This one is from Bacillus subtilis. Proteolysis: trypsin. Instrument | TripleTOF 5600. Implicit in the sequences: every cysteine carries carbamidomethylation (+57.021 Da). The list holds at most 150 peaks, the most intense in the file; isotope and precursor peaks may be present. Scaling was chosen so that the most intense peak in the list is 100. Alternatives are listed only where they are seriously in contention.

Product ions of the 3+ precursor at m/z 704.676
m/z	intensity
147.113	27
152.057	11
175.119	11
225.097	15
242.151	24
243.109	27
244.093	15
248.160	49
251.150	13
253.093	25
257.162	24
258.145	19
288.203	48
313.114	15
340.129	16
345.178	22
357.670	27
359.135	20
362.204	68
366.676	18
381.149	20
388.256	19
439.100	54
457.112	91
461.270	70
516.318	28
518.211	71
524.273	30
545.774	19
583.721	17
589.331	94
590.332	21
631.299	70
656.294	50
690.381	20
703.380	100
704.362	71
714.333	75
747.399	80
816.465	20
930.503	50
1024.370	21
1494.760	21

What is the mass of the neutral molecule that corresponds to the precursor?
Take the m/z, subtract 1.00728, multiply what remains by 3, and you get 2111.006 Da.

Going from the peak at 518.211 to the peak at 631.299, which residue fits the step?
The peaks are 113.088 apart, matching leucine or isoleucine (L/I) with residue mass 113.084.

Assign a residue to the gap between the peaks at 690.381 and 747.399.
The match is glycine (G): gap 57.018, residue mass 57.021.

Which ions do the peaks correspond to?
147.113 y1, 388.256 y3, 516.318 y5, 690.381 y7, 747.399 y8, 253.093 b2, 381.149 b3, 518.211 b4, 631.299 b5, 366.676 b6 2+, 257.162 y2-H2O, 258.145 y2-NH3, 714.333 b6-H2O, 357.670 b6-H2O 2+, 225.097 a2, 242.151 int. GAL

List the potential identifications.
DHQHITIQDNYGSSGALQK, 0.99

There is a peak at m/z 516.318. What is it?
The ion y5 accounts for m/z 516.318: the last 5 residues (GALQK), charge 1+.

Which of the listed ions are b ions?
b2, b3, b4, b5 and b6.

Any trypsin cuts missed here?
Missed cleavages: none.

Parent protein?
Putative ABC transporter substrate-binding lipoprotein YvgL (yvgL, O32208), residues 58 to 76.